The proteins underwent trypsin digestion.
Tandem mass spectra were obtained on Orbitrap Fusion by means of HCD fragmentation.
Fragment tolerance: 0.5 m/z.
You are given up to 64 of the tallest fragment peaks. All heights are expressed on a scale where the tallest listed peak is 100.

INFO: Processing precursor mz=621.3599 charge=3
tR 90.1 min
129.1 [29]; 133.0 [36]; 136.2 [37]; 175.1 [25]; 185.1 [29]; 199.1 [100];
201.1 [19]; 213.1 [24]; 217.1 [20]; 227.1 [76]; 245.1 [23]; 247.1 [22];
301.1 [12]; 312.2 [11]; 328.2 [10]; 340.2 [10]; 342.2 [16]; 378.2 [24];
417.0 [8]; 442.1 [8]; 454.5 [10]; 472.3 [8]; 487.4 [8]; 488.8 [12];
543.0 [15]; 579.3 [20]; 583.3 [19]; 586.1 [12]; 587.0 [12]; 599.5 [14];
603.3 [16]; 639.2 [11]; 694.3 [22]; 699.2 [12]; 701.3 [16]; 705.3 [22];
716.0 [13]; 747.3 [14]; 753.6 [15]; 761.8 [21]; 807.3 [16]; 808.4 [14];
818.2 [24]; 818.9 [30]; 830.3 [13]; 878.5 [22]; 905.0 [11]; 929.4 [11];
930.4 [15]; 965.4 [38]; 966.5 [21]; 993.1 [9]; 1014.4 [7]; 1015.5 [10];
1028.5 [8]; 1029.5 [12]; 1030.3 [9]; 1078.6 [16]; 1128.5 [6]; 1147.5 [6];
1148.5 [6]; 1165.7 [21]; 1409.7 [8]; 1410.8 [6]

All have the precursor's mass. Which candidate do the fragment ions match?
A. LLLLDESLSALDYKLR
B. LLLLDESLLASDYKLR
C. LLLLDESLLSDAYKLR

Best fit: A
Count the b and y ions that match: 15 for A, 13 for B and 12 for C.

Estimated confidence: high
Labelled peaks: {"a2": 199.1, "b2": 227.1, "y8": 965.4, "imm. Y": 136.2, "y14^2": 818.9, "y1": 175.1, "y5": 694.3, "y7": 878.5, "y12^2": 705.3, "y8 iso1": 966.5, "y10": 1165.7, "y13^2": 761.8, "y4": 579.3, "y10^2": 583.3, "y6": 807.3, "y9": 1078.6, "a3": 312.2, "b3": 340.2, "y12": 1409.7, "y10-H2O": 1147.5, "y12 iso1": 1410.8}